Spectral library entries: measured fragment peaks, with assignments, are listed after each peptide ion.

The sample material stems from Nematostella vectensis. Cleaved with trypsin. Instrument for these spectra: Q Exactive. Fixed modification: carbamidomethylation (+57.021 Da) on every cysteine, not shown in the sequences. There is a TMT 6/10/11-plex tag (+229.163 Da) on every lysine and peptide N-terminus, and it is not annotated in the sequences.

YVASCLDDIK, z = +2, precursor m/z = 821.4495
110.071: 49
120.081: 25
140.047: 8
176.159: 17
188.159: 11
230.169: 100 = whole tag
288.118: 14
365.237: 19 = a1
376.274: 52 = y1
393.232: 44 = b1
458.187: 16
464.269: 7
464.306: 11 = a2
489.358: 56 = y2
492.300: 31 = b2
563.338: 19 = b3
601.328: 18
604.385: 23 = y3
624.389: 7
650.368: 10 = b4
662.405: 8
719.411: 8 = y4
730.369: 22
810.398: 9 = b5
830.433: 9
832.492: 9 = y5
858.428: 43
968.569: 19
971.511: 14
1038.509: 18 = b7
1054.549: 29
1072.559: 8
1079.555: 12 = y7
1150.595: 18 = y8
1153.534: 37 = b8
1249.661: 11 = y9
1357.690: 14
1483.761: 16
1484.760: 34
1623.869: 7
Chance of being right: 0.99

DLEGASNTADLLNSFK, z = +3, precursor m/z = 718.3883
101.071: 10
102.055: 13 = Imm-E
110.071: 52
120.081: 38 = Imm-F
136.075: 22
173.091: 12 = internal TA
175.118: 24
176.159: 11
201.123: 9
202.082: 22 = internal SN
216.097: 11 = internal NT
230.169: 71 = whole tag
248.180: 10
285.118: 14
288.119: 20 = internal TAD
345.196: 18 = b1
376.274: 71 = y1
384.150: 10
409.694: 12
423.691: 16
458.279: 16 = b2
491.245: 10
523.343: 52 = y2
587.321: 30 = b3
610.374: 55 = y3
644.343: 35 = b4
707.391: 35 = y4-17
715.380: 86 = b5
724.417: 100 = y4
784.401: 18 = b6-18
802.412: 42 = b6
820.476: 14 = y5-17
837.498: 24 = y5
916.455: 40 = b7
999.491: 54 = b8-18
1017.501: 46 = b8
1185.555: 15 = b10-18
1203.564: 55 = b10
1278.655: 12
1372.793: 12
Chance of being right: 0.99

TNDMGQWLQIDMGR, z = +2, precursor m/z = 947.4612
104.053: 9 = Imm-M
110.071: 8
120.081: 16
140.047: 14
147.112: 16
158.092: 9 = y1-17
159.091: 25 = Imm-W
175.118: 37 = y1
176.159: 23
188.159: 13
215.113: 11 = y2-17
230.169: 73 = whole tag
262.139: 21
287.191: 11
303.222: 10 = a1
331.216: 13 = b1
363.180: 100 = y3
376.274: 13
393.178: 9
445.259: 8 = b2
478.206: 12 = y4
560.286: 55 = b3
638.348: 25
737.416: 23
748.346: 10 = b5
838.463: 18
876.404: 30 = b6
985.531: 9
1062.482: 16 = b7
1175.570: 8 = b8
1334.630: 12 = y11
1335.634: 34
1373.653: 10
1532.737: 12
1564.703: 11
1665.739: 9
1719.761: 10
1736.773: 10
1737.781: 62
1876.883: 11
Chance of being right: 0.99

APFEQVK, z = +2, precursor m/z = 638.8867
102.055: 5 = Imm-E
110.071: 36
120.081: 6 = Imm-F
133.043: 5
136.075: 6
140.046: 5
158.134: 6
175.118: 14
175.156: 5
176.159: 13
185.070: 7
188.159: 9
217.133: 7
230.169: 100 = whole tag
245.128: 6
248.180: 10
273.211: 30 = a1
301.206: 54 = b1
374.169: 6 = internal PFE
376.274: 51 = y1
401.270: 6
429.264: 16
474.531: 7
474.864: 6
475.342: 15 = y2
489.358: 7
527.211: 5
586.412: 12
603.401: 11 = y3
630.370: 5 = prec-17^2
674.369: 7 = b4
732.443: 8 = y4
802.427: 15 = b5
819.436: 5
848.505: 21
901.497: 9 = b6
976.563: 47 = y6
1047.603: 10
1118.639: 16
1119.638: 43
Chance of being right: 0.99

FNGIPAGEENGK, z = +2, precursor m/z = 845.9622
110.071: 58
138.054: 13
140.047: 100
150.054: 9
164.046: 12
168.065: 24
175.118: 11
176.159: 13
182.057: 12
188.159: 7
230.169: 71 = whole tag
248.180: 9
266.078: 11
284.088: 7
289.093: 8
307.104: 23
325.115: 12
359.211: 16
369.209: 10
376.275: 24 = y1
377.237: 10 = b1
433.296: 10 = y2
447.311: 8
491.280: 9 = b2
547.341: 9 = y3
548.301: 40 = b3
575.370: 9
588.864: 8
633.390: 35 = a4
661.385: 34 = b4
676.424: 13
698.365: 9
775.484: 8
811.448: 9
837.448: 11 = prec-17^2
862.443: 8 = y6
912.495: 16
959.606: 9
1030.533: 62 = y8
1533.791: 14
Chance of being right: 0.99